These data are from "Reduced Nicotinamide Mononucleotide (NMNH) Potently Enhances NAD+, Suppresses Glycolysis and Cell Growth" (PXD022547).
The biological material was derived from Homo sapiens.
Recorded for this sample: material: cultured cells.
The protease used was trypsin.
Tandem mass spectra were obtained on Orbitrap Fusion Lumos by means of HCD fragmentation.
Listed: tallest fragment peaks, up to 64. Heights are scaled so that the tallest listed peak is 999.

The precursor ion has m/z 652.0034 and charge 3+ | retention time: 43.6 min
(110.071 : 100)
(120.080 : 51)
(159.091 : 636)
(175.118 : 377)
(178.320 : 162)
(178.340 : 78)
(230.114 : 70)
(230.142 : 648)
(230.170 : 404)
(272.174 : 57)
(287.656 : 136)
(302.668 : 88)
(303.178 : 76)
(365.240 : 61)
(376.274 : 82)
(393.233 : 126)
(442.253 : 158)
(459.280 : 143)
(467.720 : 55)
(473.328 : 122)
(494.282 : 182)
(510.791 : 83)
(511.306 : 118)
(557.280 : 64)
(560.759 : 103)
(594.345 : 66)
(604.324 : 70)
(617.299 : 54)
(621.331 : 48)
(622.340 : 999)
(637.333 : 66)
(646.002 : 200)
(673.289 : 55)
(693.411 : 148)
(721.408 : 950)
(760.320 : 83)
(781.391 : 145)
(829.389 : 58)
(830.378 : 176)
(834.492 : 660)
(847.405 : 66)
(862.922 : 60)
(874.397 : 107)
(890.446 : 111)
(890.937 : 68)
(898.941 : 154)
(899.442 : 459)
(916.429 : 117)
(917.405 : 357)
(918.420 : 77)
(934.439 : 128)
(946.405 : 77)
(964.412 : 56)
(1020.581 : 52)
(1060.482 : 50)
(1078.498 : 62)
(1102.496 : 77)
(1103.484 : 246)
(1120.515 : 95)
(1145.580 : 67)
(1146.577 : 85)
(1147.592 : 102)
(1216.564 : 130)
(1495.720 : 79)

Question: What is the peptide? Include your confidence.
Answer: {"[+229.1629]-YTQVLWSGSEDQRR": "99%"}

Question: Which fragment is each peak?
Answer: Imm-W = 159.091 | y1+ = 175.118 | internal TQ = 230.114 | y3++ = 230.142 | cleaved tag = 230.170 | y4++ = 287.656 | a1+ = 365.240 | b1+ = 393.233 | y3-NH3+ = 442.253 | y3+ = 459.280 | y8++ = 467.720 | b2+ = 494.282 | y4-NH3+ = 557.280 | y9++ = 560.759 | a3+ = 594.345 | b3-H2O+ = 604.324 | y10++ = 617.299 | b3+ = 622.340 | p-H2O+++ = 646.002 | a4+ = 693.411 | b4+ = 721.408 | y13++ = 781.391 | y7-H2O+ = 829.389 | y7-NH3+ = 830.378 | b5+ = 834.492 | y7+ = 847.405 | b13++ = 890.446 | y8-H2O+ = 916.429 | y8-NH3+ = 917.405 | y8+ = 934.439 | b6+ = 1020.581 | y9-H2O+ = 1102.496 | y9-NH3+ = 1103.484 | y9+ = 1120.515 | b8-NH3+ = 1147.592 | y10-NH3+ = 1216.564 | b11+ = 1495.720

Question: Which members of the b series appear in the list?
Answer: b1, b2, b3, b4, b5, b6, b11 and b13.

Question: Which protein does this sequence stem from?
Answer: Integrin alpha-3 (ITGA3, P26006), residues 144 to 157.

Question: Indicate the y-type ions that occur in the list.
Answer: y1, y3, y4, y7, y8, y9, y10 and y13.